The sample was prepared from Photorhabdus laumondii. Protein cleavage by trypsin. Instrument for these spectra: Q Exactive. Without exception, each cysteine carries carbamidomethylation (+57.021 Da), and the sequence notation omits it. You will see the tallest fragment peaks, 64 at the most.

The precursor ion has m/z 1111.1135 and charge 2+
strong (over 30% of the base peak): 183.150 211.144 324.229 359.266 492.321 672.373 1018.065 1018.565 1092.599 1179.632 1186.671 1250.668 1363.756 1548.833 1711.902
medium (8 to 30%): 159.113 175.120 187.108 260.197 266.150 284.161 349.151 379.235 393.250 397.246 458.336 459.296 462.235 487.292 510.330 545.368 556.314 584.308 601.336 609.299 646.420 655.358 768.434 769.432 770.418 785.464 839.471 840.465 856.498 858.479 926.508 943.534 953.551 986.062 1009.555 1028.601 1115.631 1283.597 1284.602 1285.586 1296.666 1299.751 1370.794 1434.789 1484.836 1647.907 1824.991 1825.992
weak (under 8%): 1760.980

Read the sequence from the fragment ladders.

The neutral mass is 2220.212 Da for the 2+ precursor at m/z 1111.1135.

We read the y series from the C-terminus, starting from water plus a proton (19.018):
y2 260.197: +241.179 = a gap, perhaps K + L/I
y3 359.266: +99.069 = V
y4 458.336: +99.070 = V
y5 545.368: +87.032 = S
y6 646.420: +101.052 = T
y ion 1092.599: +446.179 = a gap of unknown composition
y ion 1179.632: +87.033 = S
y ion 1250.668: +71.036 = A
y ion 1363.756: +113.088 = L/I
y ion 1434.789: +71.033 = A
y ion 1548.833: +114.044 = N
y ion 1711.902: +163.069 = Y
y ion 1824.991: +113.089 = L/I
The whole peptide (MH+) lies 396.23 above the last y ion, matching a gap of unknown composition

b-ion ladder, read starting at the N-terminus, from a single proton (1.007):
b2 187.108: +186.101 = a gap, perhaps S + V
b3 284.161: +97.053 = P
b4 397.246: +113.085 = L/I
b5 510.330: +113.084 = L/I
b ion 858.479: +348.149 = a gap of unknown composition

The steps fix [186.101 Da]PLLYNALAS[446.179 Da]TSVV[241.179 Da], where a mass stands for residues that they leave open. I and L are not distinguished.

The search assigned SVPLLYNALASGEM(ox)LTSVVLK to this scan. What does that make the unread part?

- SV: calculated 186.100, observed 186.101
- GEM(ox)L: calculated 446.184, observed 446.179
- LK: calculated 241.179, observed 241.179
Calculated mass 2220.208 Da; observed 2220.212 Da.

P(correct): 99%
Peak labels: 260.197 = y2, 359.266 = y3, 458.336 = y4, 545.368 = y5, 646.420 = y6, 1092.599 = y10, 1179.632 = y11, 1250.668 = y12, 1363.756 = y13, 1434.789 = y14, 1548.833 = y15, 1711.902 = y16, 1824.991 = y17, 1018.065 = y19^2, 187.108 = b2, 284.161 = b3, 397.246 = b4, 510.330 = b5, 858.479 = b8, 1028.601 = y10-CH4SO, 1115.631 = y11-CH4SO, 1186.671 = y12-CH4SO, 1299.751 = y13-CH4SO, 1370.794 = y14-CH4SO, 1484.836 = y15-CH4SO, 1647.907 = y16-CH4SO, 1760.980 = y17-CH4SO, 986.062 = y19-CH4SO^2, 1009.555 = y19-NH3^2, 266.150 = b3-H2O, 379.235 = b4-H2O, 492.321 = b5-H2O, 769.432 = b7-H2O, 770.418 = b7-NH3, 840.465 = b8-H2O, 953.551 = b9-H2O, 159.113 = a2, 183.150 = internal-PL-CO, 211.144 = internal-PL, 324.229 = internal-PLL, 349.151 = internal-YNA, 462.235 = internal-LYNA, 487.292 = internal-PLLY, 601.336 = internal-PLLYN, 672.373 = internal-PLLYNA, 1018.565 = y19^2 13C, 1825.992 = y17 13C